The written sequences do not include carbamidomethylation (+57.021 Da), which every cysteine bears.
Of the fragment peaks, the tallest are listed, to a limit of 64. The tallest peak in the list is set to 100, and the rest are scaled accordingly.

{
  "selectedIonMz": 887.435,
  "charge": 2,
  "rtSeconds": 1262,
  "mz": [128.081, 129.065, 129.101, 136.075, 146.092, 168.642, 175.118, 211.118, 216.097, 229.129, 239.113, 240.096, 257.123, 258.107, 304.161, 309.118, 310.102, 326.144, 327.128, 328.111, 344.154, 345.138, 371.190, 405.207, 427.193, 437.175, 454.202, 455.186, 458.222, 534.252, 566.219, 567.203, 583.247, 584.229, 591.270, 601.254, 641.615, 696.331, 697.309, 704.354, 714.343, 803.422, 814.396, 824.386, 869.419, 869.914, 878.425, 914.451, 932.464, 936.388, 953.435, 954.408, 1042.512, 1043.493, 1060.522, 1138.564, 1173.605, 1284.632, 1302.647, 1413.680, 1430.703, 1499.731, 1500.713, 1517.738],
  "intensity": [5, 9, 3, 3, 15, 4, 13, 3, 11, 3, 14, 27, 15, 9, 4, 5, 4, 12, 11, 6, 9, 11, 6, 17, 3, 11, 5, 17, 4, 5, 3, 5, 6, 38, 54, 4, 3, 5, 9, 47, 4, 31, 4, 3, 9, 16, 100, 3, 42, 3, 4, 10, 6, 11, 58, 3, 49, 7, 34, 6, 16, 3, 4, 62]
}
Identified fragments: 175.118: y1 +R, 304.161: y2 +E, 405.207: y3 +T, 534.252: y4 +E, 591.270: y5 +G, 704.354: y6 +L, 803.422: y7 +V, 932.464: y8 +E, 1060.522: y9 +Q, 1173.605: y10 +L, 1302.647: y11 +E, 1430.703: y12 +Q, 1517.738: y13 +S, 257.123: b2 +QQ, 344.154: b3 +S, 601.254: b5 +QE, 714.343: b6 +L, 914.451: y8-H2O, 458.222: y8-NH3^2, 1042.512: y9-H2O, 1043.493: y9-NH3, 1284.632: y11-H2O, 1413.680: y12-NH3, 1499.731: y13-H2O, 1500.713: y13-NH3, 814.396: y14-H2O^2, 239.113: b2-H2O, 240.096: b2-NH3, 326.144: b3-H2O, 327.128: b3-NH3, 454.202: b4-H2O, 455.186: b4-NH3, 583.247: b5-H2O, 584.229: b5-NH3, 696.331: b6-H2O, 697.309: b6-NH3, 824.386: b7-H2O, 953.435: b8-H2O, 954.408: b8-NH3, 229.129: a2, 878.425: p-H2O^2, 216.097: QS internal, 258.107: QE internal, 345.138: SQE internal, 371.190: QEL internal
Best hit: QQSQELQEVLGETER (0.99)
Modifications: none
Molecular formula: C72H120N22O30
Theoretical neutral mass: 1772.8541 Da
Share of listed intensity explained: 88%
Bonds covered: 13 of 14
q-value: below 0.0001
Species: Canis lupus
Observed mass: 1772.855 Da
Order not fixed by the main ion series: none

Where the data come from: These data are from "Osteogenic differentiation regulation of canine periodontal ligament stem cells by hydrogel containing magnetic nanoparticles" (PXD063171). organism=Canis lupus lupus. Conditions of this sample: material: periodontal ligament stem cells. Peptides were produced with trypsin as the protease. Tandem mass spectra were obtained on Q Exactive.